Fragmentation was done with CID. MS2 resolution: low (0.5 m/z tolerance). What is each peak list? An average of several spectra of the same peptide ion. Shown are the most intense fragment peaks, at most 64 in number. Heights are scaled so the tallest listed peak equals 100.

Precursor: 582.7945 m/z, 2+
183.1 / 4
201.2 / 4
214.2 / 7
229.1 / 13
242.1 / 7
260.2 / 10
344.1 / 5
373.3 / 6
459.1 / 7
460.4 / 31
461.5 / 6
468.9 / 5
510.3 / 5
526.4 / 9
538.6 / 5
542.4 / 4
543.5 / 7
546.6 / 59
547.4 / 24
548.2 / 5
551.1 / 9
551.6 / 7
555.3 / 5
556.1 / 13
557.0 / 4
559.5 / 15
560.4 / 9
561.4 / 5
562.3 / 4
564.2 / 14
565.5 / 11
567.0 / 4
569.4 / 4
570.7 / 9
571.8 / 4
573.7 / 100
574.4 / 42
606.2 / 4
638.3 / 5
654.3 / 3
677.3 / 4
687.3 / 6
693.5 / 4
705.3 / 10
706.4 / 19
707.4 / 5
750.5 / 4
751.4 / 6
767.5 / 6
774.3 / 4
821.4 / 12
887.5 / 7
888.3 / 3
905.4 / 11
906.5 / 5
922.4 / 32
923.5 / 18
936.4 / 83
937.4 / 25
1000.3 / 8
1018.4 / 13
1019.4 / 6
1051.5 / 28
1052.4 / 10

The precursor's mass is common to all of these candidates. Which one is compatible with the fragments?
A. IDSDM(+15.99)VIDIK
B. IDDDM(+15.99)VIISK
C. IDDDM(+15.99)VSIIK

C, that is, IDDDM(+15.99)VSIIK. Matches (b and y ions) = 9 for A, 14 for B and 17 for C.

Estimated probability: 0.99
Peak identities: 260.2 (y2) | 373.3 (y3) | 460.4 (y4) | 559.5 (y5) | 706.4 (y6) | 821.4 (y7) | 936.4 (y8) | 468.9 (y8^2) | 1051.5 (y9) | 526.4 (y9^2) | 229.1 (b2) | 344.1 (b3) | 459.1 (b4) | 606.2 (b5) | 705.3 (b6) | 905.4 (b8) | 1018.4 (b9) | 242.1 (y2-18) | 542.4 (y5-17) | 687.3 (b6-18) | 774.3 (b7-18) | 887.5 (b8-18) | 201.2 (a2) | 677.3 (a6) | 573.7 (precursor-18^2) | 461.5 (y4 isotope) | 707.4 (y6 isotope) | 906.5 (b8 isotope) | 937.4 (y8 isotope) | 1019.4 (b9 isotope) | 1052.4 (y9 isotope)